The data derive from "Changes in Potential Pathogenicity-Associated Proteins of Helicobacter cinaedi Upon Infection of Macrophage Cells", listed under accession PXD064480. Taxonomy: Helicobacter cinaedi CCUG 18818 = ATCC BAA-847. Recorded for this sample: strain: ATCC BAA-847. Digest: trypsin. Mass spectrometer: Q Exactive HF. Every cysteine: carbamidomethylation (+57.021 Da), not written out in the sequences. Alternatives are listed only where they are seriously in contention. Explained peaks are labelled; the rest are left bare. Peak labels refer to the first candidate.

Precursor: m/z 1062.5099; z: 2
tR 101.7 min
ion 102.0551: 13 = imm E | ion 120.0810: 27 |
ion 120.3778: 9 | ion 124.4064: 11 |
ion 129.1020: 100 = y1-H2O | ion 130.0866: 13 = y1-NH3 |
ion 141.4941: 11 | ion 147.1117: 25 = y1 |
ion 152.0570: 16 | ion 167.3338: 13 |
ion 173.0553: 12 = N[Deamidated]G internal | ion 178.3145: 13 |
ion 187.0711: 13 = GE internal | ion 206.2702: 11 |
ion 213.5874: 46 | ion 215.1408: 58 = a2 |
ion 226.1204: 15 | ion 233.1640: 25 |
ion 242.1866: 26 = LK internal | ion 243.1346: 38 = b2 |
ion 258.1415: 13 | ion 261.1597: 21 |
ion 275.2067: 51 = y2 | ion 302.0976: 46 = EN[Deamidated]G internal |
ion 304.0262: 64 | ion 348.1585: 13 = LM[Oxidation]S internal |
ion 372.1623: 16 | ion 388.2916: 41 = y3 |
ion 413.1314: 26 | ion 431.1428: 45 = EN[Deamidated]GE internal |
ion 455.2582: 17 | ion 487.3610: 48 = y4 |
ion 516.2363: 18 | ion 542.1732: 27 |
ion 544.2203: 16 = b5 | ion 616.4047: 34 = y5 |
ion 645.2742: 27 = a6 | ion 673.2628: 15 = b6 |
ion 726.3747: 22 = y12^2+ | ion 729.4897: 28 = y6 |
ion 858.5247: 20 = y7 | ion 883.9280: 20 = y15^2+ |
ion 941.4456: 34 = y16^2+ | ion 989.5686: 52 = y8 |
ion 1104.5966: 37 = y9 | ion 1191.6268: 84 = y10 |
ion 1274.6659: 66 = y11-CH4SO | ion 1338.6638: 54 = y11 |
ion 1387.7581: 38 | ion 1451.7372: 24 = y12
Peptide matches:
#1 IEN[Deamidated]GEELM[Oxidation]SDMELEVLKK	0.99
Modifications: deamidation on N3 and oxidation on M8
Molecular formula: C89H150N20O35S2
Calculated mass: 2123.0014 Da
Cleavages seen: 15 of 17
Source protein: DUF465 domain-containing protein (HCBAA847_2110, A0AAI8QHS5)
Location: 36-53
Organism: Helicobacter cinaedi
Residues whose order the peaks leave open: I1-E2, G4-E5